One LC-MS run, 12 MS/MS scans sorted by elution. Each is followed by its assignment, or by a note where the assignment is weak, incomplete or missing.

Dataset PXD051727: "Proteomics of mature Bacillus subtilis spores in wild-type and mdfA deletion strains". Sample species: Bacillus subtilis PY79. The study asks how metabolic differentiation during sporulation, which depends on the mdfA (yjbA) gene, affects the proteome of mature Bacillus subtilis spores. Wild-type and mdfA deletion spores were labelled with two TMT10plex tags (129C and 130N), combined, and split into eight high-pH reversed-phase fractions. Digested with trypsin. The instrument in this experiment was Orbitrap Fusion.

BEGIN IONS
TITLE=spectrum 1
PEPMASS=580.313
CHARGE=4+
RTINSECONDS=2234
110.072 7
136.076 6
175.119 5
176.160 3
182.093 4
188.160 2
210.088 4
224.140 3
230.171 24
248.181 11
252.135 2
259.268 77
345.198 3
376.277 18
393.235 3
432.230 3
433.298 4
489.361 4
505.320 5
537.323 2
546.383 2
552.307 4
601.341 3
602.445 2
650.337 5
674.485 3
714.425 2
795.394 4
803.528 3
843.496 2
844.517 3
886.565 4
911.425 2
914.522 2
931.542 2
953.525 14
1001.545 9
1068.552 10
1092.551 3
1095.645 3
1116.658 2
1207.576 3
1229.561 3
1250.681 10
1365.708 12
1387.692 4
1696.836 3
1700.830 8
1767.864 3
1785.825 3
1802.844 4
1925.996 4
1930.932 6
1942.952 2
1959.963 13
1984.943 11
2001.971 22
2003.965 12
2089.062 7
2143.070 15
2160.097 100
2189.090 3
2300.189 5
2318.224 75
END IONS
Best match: (tmt)-YAGEQK(tmt)DDQANIEK(tmt), carrying a sodium ion in place of a proton (+21.982 Da) at an undetermined site
Confidence: about even, 40%
Annotated peaks:
2318.22: precursor
230.17: tag ion
376.28: y1
1068.55: y7
1250.68: b7
1700.83: b11
136.08: imm Y
505.32: y2
650.34: b4
1387.69: b8
1926.00: y13
393.24: b1
1942.95: b13
931.54: y6
914.52: y6-NH3

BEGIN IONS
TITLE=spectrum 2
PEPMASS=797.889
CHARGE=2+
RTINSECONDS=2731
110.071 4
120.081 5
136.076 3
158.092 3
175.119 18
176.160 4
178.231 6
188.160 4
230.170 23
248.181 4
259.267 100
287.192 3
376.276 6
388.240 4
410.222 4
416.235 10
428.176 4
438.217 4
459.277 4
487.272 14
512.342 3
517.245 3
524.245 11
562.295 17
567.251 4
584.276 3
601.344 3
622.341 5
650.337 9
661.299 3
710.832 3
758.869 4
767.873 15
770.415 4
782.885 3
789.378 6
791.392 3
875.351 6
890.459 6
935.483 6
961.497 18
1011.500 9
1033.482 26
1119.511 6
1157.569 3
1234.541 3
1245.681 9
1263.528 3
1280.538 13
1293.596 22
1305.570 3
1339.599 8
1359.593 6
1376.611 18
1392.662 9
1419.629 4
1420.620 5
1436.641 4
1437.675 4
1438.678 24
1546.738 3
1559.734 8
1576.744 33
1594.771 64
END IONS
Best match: (tmt)-GEAYFVDSNSVR plus a sodium ion in place of a proton (+21.982 Da), site not determined
Confidence: about even, 40%
Annotated peaks:
1594.77: precursor
1033.48: b7
230.17: tag ion
175.12: y1
562.30: y5
789.38: precursor-NH3²⁺
120.08: imm F
438.22: b2
410.22: a2
158.09: y1-NH3
287.19: b1
136.08: imm Y
1157.57: y10

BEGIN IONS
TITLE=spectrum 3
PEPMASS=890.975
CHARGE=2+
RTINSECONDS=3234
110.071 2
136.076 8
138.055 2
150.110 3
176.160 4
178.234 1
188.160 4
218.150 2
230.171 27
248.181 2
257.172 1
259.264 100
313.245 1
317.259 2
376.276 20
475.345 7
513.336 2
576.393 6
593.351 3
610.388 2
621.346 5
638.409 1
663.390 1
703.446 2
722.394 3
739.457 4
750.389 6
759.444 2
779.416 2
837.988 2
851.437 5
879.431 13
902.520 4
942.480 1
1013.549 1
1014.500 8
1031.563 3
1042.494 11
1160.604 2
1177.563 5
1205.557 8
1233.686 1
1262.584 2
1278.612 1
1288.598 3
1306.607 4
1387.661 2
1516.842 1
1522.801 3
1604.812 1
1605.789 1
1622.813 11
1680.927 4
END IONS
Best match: (tmt)-YK(succ)EEYYTVK(tmt)
Confidence: highly likely, 90%
Mods: a TMT 6/10/11-plex tag on the N-terminus, succinylation on K2 and a TMT 6/10/11-plex tag on K9
Chemical formula: C78[13C]8H127N13[15N]2O25
Intensity explained: 50%
Annotated peaks:
230.17: tag ion
376.28: y1
879.43: b4
1042.49: b5
136.08: imm Y
1014.50: a5
1205.56: b6
475.35: y2
750.39: b3
576.39: y3
621.35: b2
1177.56: a6
851.44: a4
739.46: y4
1306.61: b7
902.52: y5
1031.56: y6
593.35: a2
1288.60: b7-H2O
722.39: a3
1160.60: y7
1387.66: b8-H2O
1278.61: a7
1013.55: y6-H2O

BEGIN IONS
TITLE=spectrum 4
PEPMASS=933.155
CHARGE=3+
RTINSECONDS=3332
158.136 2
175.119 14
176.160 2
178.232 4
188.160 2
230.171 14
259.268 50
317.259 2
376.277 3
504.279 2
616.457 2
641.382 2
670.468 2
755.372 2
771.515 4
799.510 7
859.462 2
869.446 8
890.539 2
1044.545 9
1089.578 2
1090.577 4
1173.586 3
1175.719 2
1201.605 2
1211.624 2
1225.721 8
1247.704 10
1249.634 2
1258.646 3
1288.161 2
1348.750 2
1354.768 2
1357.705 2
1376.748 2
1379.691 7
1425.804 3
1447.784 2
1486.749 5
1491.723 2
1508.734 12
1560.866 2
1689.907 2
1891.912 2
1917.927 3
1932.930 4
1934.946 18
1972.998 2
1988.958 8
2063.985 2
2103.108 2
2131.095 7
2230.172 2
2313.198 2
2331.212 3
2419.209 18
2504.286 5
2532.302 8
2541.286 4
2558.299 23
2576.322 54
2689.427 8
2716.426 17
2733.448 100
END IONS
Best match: (tmt)-M(ox)K(tmt)EPTLDEALEGQQQVTVER, carrying a sodium ion in place of a proton (+21.982 Da) at an undetermined site
Confidence: about even, 40%
Annotated peaks:
1934.95: y17
175.12: y1
230.17: tag ion
1508.73: y13
1044.55: y9
1225.72: b7-CH4SO
799.51: b3-CH4SO
2131.10: b15-CH4SO
1173.59: y10
2331.21: b17-CH4SO
1917.93: y17-NH3
2063.99: y18
1447.78: b9-CH4SO
1376.75: b8-CH4SO
859.46: y7
2230.17: b16-CH4SO
1689.91: b11-CH4SO
504.28: y4
670.47: b2-CH4SO
1357.71: y12
1560.87: b10-CH4SO

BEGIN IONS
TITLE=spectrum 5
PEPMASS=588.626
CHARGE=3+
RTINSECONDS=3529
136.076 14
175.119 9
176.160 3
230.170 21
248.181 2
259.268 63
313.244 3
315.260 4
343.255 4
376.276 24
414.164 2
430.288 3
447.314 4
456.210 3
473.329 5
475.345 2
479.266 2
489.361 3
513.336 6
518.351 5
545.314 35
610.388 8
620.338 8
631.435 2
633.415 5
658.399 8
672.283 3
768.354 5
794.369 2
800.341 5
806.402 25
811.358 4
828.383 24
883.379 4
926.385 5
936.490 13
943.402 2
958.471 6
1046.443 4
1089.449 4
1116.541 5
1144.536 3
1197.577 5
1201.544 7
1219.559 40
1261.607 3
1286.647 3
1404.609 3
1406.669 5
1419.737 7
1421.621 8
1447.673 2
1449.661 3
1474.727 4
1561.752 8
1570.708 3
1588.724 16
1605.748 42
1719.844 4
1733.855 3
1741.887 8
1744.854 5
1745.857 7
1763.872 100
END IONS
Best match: (tmt)-ISDIYDGEGITSSR + a sodium ion in place of a proton (+21.982 Da) (site open)
Confidence: highly likely, 90%
Annotated peaks:
1763.87: precursor
1219.56: y11
545.31: b3
828.38: y8
230.17: tag ion
136.08: imm Y
936.49: b6
175.12: y1
1421.62: y13
658.40: b4
620.34: y6
1116.54: a8
926.39: y9-NH3
1089.45: y10-NH3
343.26: b1
811.36: y8-NH3
315.26: a1
1144.54: b8
430.29: b2
943.40: y9

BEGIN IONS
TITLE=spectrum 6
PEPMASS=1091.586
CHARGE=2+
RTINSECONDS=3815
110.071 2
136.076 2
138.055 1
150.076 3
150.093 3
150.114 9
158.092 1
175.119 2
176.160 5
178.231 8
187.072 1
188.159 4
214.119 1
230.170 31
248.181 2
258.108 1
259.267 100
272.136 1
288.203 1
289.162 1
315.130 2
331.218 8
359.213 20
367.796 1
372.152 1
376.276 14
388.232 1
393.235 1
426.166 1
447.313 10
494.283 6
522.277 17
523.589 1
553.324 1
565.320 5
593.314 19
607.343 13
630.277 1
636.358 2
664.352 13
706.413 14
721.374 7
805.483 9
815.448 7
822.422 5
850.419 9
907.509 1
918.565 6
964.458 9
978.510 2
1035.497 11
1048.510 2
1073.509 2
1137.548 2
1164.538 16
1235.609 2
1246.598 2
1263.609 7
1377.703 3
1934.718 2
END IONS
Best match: (tmt)-EYAAGENAEVIVVC(cam)AK(tmt) at M+1
Confidence: almost certain, 99%
Mods: a TMT 6/10/11-plex tag on the N-terminus, carbamidomethylation on C14 and a TMT 6/10/11-plex tag on K16
Chemical formula: C90[13C]8H159N21[15N]2O30S
Intensity explained: 60%
Annotated peaks:
230.17: tag ion
359.21: b1
593.31: b3
522.28: b2
1164.54: b9
376.28: y1
706.41: y4
664.35: b4
607.34: y3
1035.50: b8
447.31: y2
850.42: b6
964.46: b7
805.48: y5
331.22: a1
1263.61: b10
721.37: b5
494.28: a2
918.57: y6
565.32: a3
822.42: a6
136.08: imm Y
636.36: a4
315.13: ENA internal
1235.61: a10
187.07: GE internal
258.11: AGE internal
372.15: AGEN internal

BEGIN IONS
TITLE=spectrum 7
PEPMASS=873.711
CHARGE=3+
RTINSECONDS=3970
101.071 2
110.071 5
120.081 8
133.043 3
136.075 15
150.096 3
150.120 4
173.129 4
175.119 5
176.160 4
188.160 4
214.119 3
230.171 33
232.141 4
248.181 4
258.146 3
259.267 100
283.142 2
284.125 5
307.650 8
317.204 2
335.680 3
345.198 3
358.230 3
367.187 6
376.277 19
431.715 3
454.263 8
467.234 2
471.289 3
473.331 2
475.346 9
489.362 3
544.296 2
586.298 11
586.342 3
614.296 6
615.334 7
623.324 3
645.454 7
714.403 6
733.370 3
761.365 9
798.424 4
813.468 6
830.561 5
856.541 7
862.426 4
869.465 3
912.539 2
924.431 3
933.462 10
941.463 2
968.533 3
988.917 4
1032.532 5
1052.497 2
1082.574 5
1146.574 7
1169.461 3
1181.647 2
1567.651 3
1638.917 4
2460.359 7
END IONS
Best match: (tmt)-SHC(cam)FYQPTAETC(cam)ENVYNTF and a sodium ion in place of a proton (+21.982 Da), position not fixed by the fragments
Confidence: about even, 40%
Annotated peaks:
230.17: tag ion
136.08: imm Y
586.30: a3
761.37: b4
307.65: b3²⁺
120.08: imm F
454.26: b2
614.30: b3
110.07: imm H
988.92: b14²⁺
924.43: b5
1169.46: y9
133.04: imm C(cam)
733.37: a4
1567.65: y13
317.20: b1
1052.50: b6
101.07: imm Q

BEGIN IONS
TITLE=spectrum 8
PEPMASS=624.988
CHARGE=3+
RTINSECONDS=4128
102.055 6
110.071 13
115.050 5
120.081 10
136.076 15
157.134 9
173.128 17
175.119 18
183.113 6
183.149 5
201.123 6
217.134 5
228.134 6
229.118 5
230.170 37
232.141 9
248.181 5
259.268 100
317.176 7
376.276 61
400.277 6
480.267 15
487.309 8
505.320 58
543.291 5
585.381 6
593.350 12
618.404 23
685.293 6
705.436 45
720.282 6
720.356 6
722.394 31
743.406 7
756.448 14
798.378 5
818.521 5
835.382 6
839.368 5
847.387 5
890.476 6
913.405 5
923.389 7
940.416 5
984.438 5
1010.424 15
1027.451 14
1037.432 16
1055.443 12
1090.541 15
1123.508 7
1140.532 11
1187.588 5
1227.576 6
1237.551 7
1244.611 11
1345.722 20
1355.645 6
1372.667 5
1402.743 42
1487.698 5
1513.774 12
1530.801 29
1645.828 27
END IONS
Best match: (tmt)-AVIGEGPLWDEEN(deam)GR at M+1
Confidence: less likely, 20%
Competing matches: (tmt)-AVIGEGPLWDEENGR at M+2 (less likely, 10%)
The 1 Da shift has two readings: isotope or deamidation.
Annotated peaks for the first candidate:
230.17: tag ion
175.12: y1
756.45: b6
232.14: y2
102.06: imm E
400.28: b2
720.28: y6

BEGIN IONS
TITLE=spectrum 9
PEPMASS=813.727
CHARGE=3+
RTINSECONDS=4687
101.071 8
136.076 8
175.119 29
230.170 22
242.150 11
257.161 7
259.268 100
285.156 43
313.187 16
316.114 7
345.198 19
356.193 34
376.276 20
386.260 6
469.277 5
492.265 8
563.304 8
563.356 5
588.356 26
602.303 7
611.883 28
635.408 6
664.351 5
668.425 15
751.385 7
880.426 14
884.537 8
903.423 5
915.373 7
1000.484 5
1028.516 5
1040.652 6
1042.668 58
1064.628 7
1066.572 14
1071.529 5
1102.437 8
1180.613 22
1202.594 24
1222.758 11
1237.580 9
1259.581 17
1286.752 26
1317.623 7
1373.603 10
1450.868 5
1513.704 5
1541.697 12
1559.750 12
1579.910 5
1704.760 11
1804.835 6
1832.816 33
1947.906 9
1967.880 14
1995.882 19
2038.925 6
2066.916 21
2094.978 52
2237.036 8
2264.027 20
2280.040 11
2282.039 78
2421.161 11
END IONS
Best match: unidentified

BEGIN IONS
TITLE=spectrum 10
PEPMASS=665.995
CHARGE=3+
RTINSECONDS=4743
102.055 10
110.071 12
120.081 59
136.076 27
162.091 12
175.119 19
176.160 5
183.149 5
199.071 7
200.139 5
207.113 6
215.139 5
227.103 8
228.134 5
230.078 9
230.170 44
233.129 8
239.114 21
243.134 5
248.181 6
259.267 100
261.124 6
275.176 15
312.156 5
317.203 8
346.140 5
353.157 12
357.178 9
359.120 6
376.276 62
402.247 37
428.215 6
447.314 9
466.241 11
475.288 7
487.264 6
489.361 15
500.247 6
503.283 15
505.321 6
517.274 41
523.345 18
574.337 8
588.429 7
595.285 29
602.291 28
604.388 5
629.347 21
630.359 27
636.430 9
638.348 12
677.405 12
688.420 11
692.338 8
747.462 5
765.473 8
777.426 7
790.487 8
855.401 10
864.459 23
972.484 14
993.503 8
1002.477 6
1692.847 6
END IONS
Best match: (tmt)-DFAEYFESTDGQK(tmt) at M+1
Confidence: almost certain, 99%
Mods: a TMT 6/10/11-plex tag on the N-terminus and a TMT 6/10/11-plex tag on K13
Chemical formula: C84[13C]8H133N17[15N]2O30
Intensity explained: 29%
Annotated peaks:
376.28: y1
120.08: imm F
230.17: tag ion
136.08: imm Y
864.46: y6
855.40: b5
102.06: imm E
692.34: b4
993.50: y7
317.20: a1
777.43: y5
1002.48: b6

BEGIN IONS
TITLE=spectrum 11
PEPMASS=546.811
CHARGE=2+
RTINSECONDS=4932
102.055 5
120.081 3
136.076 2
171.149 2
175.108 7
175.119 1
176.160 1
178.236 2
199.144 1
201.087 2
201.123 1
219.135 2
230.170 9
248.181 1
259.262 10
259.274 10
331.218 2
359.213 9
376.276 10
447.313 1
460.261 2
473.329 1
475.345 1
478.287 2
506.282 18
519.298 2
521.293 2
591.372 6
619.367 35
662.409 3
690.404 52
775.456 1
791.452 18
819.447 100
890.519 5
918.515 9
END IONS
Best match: (tmt)-EFLAEVVG
Confidence: almost certain, 98%
Mods: a TMT 6/10/11-plex tag on the N-terminus
Chemical formula: C48[13C]4H82N9[15N]O15
Intensity explained: 85%
Annotated peaks:
819.45: b5
690.40: b4
619.37: b3
506.28: b2
791.45: a5
918.52: b6
230.17: tag ion
359.21: b1
175.11: y2
591.37: a3
890.52: a6
102.06: imm E
662.41: a4
120.08: imm F
201.09: AE internal
478.29: a2
331.22: a1
171.15: VV-CO internal
199.14: VV internal

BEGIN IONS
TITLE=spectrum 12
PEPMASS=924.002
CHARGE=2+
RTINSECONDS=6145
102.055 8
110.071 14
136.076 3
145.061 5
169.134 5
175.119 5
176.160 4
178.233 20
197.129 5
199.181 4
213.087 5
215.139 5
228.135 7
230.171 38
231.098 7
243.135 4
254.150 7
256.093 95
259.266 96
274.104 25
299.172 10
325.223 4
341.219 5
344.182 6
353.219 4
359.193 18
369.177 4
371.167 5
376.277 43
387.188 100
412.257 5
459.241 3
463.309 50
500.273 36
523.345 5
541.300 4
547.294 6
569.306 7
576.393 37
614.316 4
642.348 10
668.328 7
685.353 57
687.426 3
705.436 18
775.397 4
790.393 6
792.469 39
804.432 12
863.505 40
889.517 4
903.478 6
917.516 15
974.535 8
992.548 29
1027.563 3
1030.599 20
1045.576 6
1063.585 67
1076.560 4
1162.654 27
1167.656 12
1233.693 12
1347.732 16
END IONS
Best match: (tmt)-M(ox)EK(tmt)EAFMEK(tmt) at M+1
Confidence: highly likely, 90%
Mods: a TMT 6/10/11-plex tag on the N-terminus, oxidation on M1, a TMT 6/10/11-plex tag on K3 and a TMT 6/10/11-plex tag on K9
Chemical formula: C73[13C]12H139N14[15N]3O23S2
Intensity explained: 21%
Annotated peaks:
1063.59: b5
376.28: y1
863.51: b3
230.17: tag ion
992.55: b4
102.06: imm E
974.54: b4-H2O
1045.58: b5-H2O